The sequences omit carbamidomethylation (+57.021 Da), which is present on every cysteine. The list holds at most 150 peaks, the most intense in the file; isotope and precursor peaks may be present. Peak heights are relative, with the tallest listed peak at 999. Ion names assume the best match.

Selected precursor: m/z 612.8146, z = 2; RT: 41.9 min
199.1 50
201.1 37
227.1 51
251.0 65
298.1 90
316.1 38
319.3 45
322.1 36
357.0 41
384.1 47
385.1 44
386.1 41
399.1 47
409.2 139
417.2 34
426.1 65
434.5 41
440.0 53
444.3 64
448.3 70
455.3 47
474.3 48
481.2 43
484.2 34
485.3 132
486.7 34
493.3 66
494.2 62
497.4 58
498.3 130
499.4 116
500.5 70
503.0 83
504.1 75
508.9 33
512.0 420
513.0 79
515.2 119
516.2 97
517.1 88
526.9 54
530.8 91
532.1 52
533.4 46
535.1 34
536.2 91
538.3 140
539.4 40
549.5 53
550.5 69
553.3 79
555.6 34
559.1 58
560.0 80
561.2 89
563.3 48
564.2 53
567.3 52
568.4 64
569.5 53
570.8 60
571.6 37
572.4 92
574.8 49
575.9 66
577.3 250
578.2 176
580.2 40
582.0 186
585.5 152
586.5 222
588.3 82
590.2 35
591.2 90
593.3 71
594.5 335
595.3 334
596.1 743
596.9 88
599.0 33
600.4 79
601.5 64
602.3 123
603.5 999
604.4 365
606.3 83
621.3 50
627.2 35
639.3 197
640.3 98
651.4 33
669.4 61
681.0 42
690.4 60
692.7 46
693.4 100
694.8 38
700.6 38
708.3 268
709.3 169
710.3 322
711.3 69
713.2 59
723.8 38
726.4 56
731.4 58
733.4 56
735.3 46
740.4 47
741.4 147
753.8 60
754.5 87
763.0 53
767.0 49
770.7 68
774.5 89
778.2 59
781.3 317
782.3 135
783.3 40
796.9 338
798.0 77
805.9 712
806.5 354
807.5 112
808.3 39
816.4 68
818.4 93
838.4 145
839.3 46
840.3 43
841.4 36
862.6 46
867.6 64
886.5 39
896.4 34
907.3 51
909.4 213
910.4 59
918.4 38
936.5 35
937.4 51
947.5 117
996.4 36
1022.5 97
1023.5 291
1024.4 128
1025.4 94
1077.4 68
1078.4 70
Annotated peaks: [(322.1, "y2 +FR"), (409.2, "y3 +S"), (538.3, "y4 +E"), (639.3, "y5 +T"), (710.3, "y6 +A"), (781.3, "y7 +A"), (909.4, "y8 +Q"), (1022.5, "y9 +L"), (512.0, "y9(2+)"), (316.1, "b3 +TTL"), (444.3, "b4 +Q"), (515.2, "b5 +A"), (816.4, "b8 +ATE"), (621.3, "y5-18"), (298.1, "b3-18"), (498.3, "b5-17"), (568.4, "b6-18"), (669.4, "b7-18"), (603.5, "precursor-18(2+)"), (539.4, "y4+i"), (640.3, "y5+i"), (711.3, "y6+i"), (782.3, "y7+i"), (910.4, "y8+i")]
Plausible peptides: {"TTLQAATESFR": "99%"}
Theoretical neutral mass: 1223.6146 Da | Precursor error: +0.0 ppm | Bonds covered: 8 of 10

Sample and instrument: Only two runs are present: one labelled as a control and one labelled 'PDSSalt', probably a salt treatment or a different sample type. Peptides were generated by digestion with trypsin. Fragmentation method: CID. MS2 resolution: low (0.5 m/z tolerance).